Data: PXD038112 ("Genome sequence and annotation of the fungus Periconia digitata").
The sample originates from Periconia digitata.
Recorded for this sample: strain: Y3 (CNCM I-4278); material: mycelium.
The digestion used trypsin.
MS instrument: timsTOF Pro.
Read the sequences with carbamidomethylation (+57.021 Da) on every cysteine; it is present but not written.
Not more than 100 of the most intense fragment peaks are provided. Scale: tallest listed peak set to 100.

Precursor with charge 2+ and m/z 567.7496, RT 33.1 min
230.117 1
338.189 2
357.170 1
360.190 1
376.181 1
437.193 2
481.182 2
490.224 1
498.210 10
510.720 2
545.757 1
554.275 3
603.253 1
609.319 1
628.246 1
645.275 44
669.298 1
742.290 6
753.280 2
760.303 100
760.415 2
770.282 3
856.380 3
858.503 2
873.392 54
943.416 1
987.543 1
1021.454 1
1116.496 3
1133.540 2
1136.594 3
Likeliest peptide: GGFLDFCYR
P(correct): 99%
Molecular formula: C52H71N13O14S; Calculated monoisotopic mass: 1133.4964 Da; Share of listed intensity explained: 87%; Cleavages seen: 5 of 8; Organism: Periconia digitata; Precursor neutral mass: 1133.485 Da; Specificity: one end was not made by the enzyme; Residues the ladder does not order: G1-F3, Y8-R9
Identified fragments: y(2) 338.189, int FLD 376.181, y(6)++ 437.193, y(3)-NH3 481.182, b(5) 490.224, y(3) 498.210, y(4)-NH3 628.246, y(4) 645.275, y(5)-H2O 742.290, y(5) 760.303, y(6)-NH3 856.380, y(6) 873.392